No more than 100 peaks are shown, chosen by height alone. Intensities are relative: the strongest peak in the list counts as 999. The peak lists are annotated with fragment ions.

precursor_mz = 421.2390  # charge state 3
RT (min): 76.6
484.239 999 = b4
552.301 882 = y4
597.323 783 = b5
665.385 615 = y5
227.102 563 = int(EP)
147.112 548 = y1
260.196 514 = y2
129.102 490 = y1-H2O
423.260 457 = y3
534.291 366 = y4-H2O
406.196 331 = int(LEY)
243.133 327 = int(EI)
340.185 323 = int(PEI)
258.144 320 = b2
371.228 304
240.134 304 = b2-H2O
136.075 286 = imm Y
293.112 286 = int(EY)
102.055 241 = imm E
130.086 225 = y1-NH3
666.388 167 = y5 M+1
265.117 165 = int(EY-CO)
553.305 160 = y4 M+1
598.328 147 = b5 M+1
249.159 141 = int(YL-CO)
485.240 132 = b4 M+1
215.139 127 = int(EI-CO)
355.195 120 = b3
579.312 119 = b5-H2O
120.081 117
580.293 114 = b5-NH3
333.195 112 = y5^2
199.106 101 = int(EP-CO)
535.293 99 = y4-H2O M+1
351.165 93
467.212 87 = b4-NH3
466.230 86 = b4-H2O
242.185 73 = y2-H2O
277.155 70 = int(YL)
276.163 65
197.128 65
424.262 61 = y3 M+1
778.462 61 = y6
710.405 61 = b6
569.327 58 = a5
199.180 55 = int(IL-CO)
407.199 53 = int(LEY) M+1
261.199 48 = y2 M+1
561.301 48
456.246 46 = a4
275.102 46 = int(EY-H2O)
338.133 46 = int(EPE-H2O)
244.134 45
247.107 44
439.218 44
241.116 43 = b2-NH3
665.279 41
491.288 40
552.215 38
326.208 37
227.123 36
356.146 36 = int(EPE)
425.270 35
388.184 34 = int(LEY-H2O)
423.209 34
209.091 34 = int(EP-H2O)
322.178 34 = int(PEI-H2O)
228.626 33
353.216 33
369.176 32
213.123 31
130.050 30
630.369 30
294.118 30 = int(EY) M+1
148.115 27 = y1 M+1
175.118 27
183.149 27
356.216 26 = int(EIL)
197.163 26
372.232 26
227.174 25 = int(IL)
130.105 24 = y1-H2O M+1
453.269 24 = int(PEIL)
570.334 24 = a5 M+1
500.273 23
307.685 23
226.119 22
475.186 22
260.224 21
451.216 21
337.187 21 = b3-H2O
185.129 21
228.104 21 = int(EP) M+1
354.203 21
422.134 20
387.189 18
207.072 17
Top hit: KEPEILEYLK (confident, 99%)
Elemental formula: C59H96N12O18
Calculated monoisotopic mass: 1260.6966 Da
Bonds covered: 8 of 9
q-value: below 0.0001
Stretches of unproven order: K1-E2

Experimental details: The specimen is from Marchantia polymorpha. The proteins underwent trypsin digestion. Fragmentation was carried out by HCD, with Q Exactive Plus as the instrument.